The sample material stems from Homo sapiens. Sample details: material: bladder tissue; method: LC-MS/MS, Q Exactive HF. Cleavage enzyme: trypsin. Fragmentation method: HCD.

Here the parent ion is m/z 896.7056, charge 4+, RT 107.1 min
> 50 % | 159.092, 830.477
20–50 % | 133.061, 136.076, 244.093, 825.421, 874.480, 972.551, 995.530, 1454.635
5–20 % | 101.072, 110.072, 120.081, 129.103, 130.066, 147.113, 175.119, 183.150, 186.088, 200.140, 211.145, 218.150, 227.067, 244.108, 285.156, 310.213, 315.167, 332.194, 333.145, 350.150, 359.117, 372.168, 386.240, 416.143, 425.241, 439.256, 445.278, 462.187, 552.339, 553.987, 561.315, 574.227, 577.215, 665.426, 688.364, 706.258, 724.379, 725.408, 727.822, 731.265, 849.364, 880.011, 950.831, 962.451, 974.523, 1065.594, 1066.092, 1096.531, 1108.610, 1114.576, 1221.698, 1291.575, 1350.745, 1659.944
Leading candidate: DQDGWEPLHAAAYWGQVPLVELLVAHGADLNAK - 99%
PTMs: none
Formula: C164H243N43O48
Calculated monoisotopic mass: 3582.7896 Da
Mass error: +1.0 ppm
Explained intensity: 79%
Cleavages seen: 20 of 32
Protein: Protein phosphatase 1 regulatory subunit 16A (PPP1R16A, Q96I34)
Residues: 262-294
Taxon: Homo sapiens
Neutral mass: 3582.793 Da
Order not shown by the fragments: D1-Q2, W5-E6, P7-A12, G15-Q16, P18-L19, V24-A25, G27-D29
Assigned peaks: [(147.113, "y1"), (218.150, "y2"), (332.194, "y3"), (445.278, "y4"), (688.364, "y7"), (825.421, "y8"), (995.530, "y10"), (1108.610, "y11"), (1221.698, "y12"), (1350.745, "y13"), (725.408, "y14++"), (1659.944, "y16"), (830.477, "y16++"), (553.987, "y16+++"), (880.011, "y17++"), (972.551, "y19++"), (1065.594, "y20++"), (244.093, "b2"), (359.117, "b3"), (416.143, "b4"), (731.265, "b6"), (1291.575, "b12"), (1454.635, "b13"), (727.822, "b13++"), (129.103, "y1-H2O"), (200.140, "y2-H2O"), (315.167, "y3-NH3"), (227.067, "b2-NH3"), (183.150, "internal PL-CO"), (186.088, "internal GQ"), (211.145, "internal PL"), (244.108, "internal GW"), (285.156, "internal GQV"), (310.213, "internal VPL"), (350.150, "internal YW"), (372.168, "internal WGQ"), (439.256, "internal PLVE"), (552.339, "internal PLVEL"), (561.315, "internal PLHAAA"), (665.426, "internal PLVELL"), (101.072, "immonium Q"), (110.072, "immonium H"), (136.076, "immonium Y"), (159.092, "immonium W"), (1066.092, "y20++ isotope")]